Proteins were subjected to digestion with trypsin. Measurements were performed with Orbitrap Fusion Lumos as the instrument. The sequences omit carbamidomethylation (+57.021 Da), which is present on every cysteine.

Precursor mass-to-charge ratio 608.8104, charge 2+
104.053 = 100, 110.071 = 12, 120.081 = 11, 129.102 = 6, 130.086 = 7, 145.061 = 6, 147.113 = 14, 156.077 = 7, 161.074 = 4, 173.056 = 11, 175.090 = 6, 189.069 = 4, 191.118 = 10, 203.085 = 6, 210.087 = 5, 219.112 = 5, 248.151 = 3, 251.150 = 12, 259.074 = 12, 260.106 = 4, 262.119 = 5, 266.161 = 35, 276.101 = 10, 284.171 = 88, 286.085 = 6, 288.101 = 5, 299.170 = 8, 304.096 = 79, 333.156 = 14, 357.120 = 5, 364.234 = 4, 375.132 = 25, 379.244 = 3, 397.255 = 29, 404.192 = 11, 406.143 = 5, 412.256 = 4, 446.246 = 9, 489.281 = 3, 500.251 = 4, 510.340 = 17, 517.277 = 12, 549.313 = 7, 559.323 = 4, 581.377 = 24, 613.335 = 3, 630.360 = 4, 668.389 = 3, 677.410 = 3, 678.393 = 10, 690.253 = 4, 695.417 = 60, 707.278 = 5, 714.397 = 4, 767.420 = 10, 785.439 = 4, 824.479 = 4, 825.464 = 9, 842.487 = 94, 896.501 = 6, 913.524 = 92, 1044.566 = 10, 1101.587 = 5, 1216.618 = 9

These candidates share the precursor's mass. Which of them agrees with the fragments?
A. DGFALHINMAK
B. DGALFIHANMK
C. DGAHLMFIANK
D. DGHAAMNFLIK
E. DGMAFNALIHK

Chosen: E (DGMAFNALIHK). Ion types: b and y; matched: 4 for A, 4 for B, 4 for C, 4 for D and 14 for E.

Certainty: 99%
Peaks accounted for:
147.113  y1 +K
284.171  y2 +H
397.255  y3 +I
510.340  y4 +L
581.377  y5 +A
695.417  y6 +N
842.487  y7 +F
913.524  y8 +A
1044.566  y9 +M
1101.587  y10 +G
173.056  b2 +DG
304.096  b3 +M
375.132  b4 +A
707.278  b7 +FNA
129.102  y1-H2O
130.086  y1-NH3
266.161  y2-H2O
379.244  y3-H2O
678.393  y6-NH3
825.464  y7-NH3
896.501  y8-NH3
286.085  b3-H2O
357.120  b4-H2O
690.253  b7-NH3
145.061  a2
276.101  a3
1216.618  precursor
161.074  int. GM-CO
175.090  int. MA-CO
189.069  int. GM
191.118  int. AF-CO
203.085  int. MA
219.112  int. AF
251.150  int. IH
260.106  int. GMA
262.119  int. FN
299.170  int. NAL
333.156  int. AFN
364.234  int. LIH
404.192  int. AFNA
412.256  int. NALI
104.053  imm(M)
110.071  imm(H)
120.081  imm(F)